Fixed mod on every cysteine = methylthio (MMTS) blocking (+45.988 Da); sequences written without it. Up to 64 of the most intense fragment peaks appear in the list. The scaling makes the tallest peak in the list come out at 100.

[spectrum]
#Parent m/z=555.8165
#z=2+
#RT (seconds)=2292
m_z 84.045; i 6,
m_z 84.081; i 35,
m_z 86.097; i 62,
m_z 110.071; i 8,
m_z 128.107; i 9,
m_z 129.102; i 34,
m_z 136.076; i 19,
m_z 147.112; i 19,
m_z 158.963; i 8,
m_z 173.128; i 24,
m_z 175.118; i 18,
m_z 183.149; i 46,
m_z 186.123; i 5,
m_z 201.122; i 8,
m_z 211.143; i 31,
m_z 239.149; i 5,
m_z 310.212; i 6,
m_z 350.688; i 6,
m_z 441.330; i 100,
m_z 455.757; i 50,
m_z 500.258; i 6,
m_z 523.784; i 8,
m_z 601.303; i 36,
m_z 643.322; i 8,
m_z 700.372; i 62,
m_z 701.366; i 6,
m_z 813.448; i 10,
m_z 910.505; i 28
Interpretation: VTPIVTHSTR (0.99)
Mods: none; Monoisotopic mass: 1109.6193 Da; Bond coverage: 6 of 9; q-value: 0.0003; Protein match: AP-2 complex subunit mu (APM4, Q99186); Protein positions: 343-352
Interpreted peaks:
175.118 y1
500.258 y4
601.303 y5
700.372 y6
350.688 y6++
813.448 y7
910.505 y8
455.757 y8++
201.122 b2
173.128 a2
183.149 internal PI-CO
211.143 internal PI
310.212 internal PIV
86.097 immonium L/I
110.071 immonium H

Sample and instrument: Sample source (organism): Saccharomyces cerevisiae. Sample conditions: material: whole cell lysate, affinity pulldown eluate; medium: YPD; time: mid-exponential phase. The proteins were cleaved with trypsin. Instrument for these spectra: Q Exactive.